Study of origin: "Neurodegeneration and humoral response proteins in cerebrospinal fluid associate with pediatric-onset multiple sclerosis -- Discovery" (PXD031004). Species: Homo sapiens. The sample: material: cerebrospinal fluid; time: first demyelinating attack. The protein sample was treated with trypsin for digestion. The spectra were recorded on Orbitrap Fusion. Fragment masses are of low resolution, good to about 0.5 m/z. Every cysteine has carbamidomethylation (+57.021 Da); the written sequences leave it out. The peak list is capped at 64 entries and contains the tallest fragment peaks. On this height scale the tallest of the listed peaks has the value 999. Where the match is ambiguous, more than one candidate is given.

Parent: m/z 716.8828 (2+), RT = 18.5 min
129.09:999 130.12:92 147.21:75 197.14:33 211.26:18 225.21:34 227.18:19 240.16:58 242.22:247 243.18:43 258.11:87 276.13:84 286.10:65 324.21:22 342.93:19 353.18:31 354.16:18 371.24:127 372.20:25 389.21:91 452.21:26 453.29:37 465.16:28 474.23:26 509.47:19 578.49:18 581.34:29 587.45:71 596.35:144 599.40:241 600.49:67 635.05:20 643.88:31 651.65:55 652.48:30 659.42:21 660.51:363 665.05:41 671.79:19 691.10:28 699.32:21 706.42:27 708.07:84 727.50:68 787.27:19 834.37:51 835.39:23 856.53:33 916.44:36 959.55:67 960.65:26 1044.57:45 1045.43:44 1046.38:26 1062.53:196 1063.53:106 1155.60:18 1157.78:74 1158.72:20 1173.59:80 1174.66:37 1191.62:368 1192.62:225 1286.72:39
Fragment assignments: y1 at 147.21 | y2 at 276.13 | y3 at 389.21 | y9 at 1191.62 | y9²⁺ at 596.35 | b2 at 242.22 | b8 at 1044.57 | b9 at 1157.78 | y1-H2O at 129.09 | y2-H2O at 258.11 | y3-H2O at 371.24 | y7-H2O at 916.44 | y9-H2O at 1173.59 | b2-NH3 at 225.21 | precursor-H2O²⁺ at 708.07 | b9 iso1 at 1158.72 | y9 iso1 at 1192.62
Candidate: QLTRREMEIEK
ID confidence: likely, 80%
Other contenders: LQTRREMEIEK - long shot, 15%
Precursor neutral mass: 1431.751 Da